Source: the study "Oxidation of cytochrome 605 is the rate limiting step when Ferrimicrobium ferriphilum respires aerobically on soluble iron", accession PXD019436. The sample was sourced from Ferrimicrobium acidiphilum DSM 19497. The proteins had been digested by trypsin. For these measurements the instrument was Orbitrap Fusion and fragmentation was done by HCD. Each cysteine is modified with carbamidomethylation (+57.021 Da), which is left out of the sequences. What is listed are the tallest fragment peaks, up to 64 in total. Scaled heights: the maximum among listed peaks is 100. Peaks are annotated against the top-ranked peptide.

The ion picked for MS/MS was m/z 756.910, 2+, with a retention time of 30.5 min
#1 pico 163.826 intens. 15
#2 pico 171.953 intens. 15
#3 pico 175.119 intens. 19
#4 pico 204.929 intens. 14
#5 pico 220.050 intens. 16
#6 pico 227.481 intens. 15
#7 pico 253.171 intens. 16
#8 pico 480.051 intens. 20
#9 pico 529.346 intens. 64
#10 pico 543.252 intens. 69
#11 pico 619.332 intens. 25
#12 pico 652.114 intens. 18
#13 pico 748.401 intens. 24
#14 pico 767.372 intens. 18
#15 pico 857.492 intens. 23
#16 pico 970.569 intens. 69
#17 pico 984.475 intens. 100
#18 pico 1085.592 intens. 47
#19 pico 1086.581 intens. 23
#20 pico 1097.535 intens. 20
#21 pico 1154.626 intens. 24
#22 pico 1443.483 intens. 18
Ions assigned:
175.119  y1
529.346  y4
543.252  b5
748.401  precursor-NH3++
857.492  y8
970.569  y9
984.475  b10
1085.592  y10
Top candidate: GRVDDLAAADILQR
Confidence: highly likely, 90%
Modified residues: none | Theoretical neutral mass: 1511.8056 Da | Explained intensity: 62% | Bond coverage: 5 of 13 | Species: Ferrimicrobium acidiphilum | Residues the ladder does not order: G1-D4, A7-D10, I11-Q13